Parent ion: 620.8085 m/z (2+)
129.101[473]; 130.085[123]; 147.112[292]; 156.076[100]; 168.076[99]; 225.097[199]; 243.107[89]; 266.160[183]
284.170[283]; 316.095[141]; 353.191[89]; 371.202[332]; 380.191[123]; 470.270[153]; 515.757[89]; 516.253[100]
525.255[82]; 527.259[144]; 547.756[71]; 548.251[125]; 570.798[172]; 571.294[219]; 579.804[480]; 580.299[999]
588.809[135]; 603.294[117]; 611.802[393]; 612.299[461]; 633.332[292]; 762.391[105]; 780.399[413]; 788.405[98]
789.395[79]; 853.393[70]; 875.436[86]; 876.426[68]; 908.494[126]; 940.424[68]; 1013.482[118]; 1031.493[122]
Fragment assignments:
- y1-H2O, 129.101
- y1-NH3, 130.085
- y1, 147.112
- b2-H2O, 168.076
- internal SH, 225.097
- y2-H2O, 266.160
- y2, 284.170
- b3-NH3, 316.095
- y3-H2O, 353.191
- y3, 371.202
- y4, 470.270
- b9 2+, 547.756
- precursor-CH4SO 2+, 588.809
- precursor-H2O 2+, 611.802
- precursor-NH3 2+, 612.299
- y5, 633.332
- y6-H2O, 762.391
- y6, 780.399
- b7-NH3, 853.393
- y7, 908.494
- b8-NH3, 940.424
Leading candidate: QGM(ox)KFYVSHK
P(correct): 99%
Other candidates: none found
Modifications: oxidation on M3; Matched intensity: 57%; Bond coverage: 7 of 9; Taxon: Flavobacterium johnsoniae; Precursor neutral mass: 1239.602 Da

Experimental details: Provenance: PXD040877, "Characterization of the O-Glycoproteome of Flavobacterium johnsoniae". The sample was sourced from Flavobacterium johnsoniae UW101. Sample conditions: strain: UW101; extract: SDS-PAGE gel bands, trypsin digest. The peptides result from digestion with trypsin. Recorded on Orbitrap Fusion Lumos.